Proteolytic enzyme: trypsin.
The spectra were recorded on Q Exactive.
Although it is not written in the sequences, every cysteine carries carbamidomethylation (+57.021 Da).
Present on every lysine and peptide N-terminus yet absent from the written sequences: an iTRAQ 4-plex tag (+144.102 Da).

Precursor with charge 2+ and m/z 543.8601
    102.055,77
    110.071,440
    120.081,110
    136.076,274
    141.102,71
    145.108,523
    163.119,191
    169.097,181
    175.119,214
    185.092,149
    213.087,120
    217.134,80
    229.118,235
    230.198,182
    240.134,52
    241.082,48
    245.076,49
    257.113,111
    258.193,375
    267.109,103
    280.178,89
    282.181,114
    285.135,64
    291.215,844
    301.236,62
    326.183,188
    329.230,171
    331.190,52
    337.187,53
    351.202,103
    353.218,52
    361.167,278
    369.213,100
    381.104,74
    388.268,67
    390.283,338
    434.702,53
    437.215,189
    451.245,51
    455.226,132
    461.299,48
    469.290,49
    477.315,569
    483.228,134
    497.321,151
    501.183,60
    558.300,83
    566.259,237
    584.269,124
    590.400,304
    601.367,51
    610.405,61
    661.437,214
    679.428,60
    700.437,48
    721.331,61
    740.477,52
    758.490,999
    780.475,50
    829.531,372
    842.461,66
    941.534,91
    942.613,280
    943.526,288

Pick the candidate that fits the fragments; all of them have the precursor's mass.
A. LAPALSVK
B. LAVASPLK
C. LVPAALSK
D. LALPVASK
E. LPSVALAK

The answer is A. Matching the b and y ions to the spectrum gives 11 for A, 5 for B, 3 for C, 5 for D and 3 for E.

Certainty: secure, 99%
Annotated peaks: 141.102 -> int(AP-CO), 145.108 -> tag ion, 169.097 -> int(AP), 230.198 -> a1, 240.134 -> int(APA), 258.193 -> b1, 282.181 -> int(PAL), 291.215 -> y1, 301.236 -> a2, 329.230 -> b2, 353.218 -> int(APAL), 369.213 -> int(PALS), 390.283 -> y2, 477.315 -> y3, 497.321 -> b4, 590.400 -> y4, 610.405 -> b5, 661.437 -> y5, 679.428 -> b6-H2O, 740.477 -> y6-H2O, 758.490 -> y6, 829.531 -> y7